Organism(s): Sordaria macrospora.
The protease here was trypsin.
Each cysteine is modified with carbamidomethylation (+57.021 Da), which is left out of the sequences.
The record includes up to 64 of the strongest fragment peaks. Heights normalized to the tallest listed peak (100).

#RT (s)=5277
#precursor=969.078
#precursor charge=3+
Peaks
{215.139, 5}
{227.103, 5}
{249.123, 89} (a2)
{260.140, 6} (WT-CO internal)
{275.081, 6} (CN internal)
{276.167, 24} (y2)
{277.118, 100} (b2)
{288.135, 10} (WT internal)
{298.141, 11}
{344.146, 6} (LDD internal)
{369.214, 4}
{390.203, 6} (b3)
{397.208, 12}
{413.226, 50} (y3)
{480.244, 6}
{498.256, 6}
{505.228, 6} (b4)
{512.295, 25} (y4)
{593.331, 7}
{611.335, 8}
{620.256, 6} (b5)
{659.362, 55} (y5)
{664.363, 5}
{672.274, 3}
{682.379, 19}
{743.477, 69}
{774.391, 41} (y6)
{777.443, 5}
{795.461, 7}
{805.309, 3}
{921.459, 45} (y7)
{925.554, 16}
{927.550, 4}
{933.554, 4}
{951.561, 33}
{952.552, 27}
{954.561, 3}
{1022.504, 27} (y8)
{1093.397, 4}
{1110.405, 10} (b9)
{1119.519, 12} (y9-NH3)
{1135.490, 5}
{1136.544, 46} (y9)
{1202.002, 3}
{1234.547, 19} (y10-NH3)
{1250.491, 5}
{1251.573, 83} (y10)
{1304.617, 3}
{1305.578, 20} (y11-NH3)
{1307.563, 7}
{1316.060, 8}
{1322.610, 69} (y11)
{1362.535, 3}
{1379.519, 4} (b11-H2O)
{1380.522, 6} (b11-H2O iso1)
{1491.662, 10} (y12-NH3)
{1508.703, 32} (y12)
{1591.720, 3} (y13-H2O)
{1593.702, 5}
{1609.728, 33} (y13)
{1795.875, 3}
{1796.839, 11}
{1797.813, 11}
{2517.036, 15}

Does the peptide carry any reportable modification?
Nope.

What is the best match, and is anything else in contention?
FELDDCNSEWTWADNTFDFVHTR - 99%

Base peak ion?
m/z 277.118 corresponds to b2, i.e. the first 2 residues (FE), charge 1+.

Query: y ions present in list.
y2, y3, y4, y5, y6, y7, y8, y9, y10, y11, y12 and y13.

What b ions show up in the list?
b2, b3, b4, b5 and b9.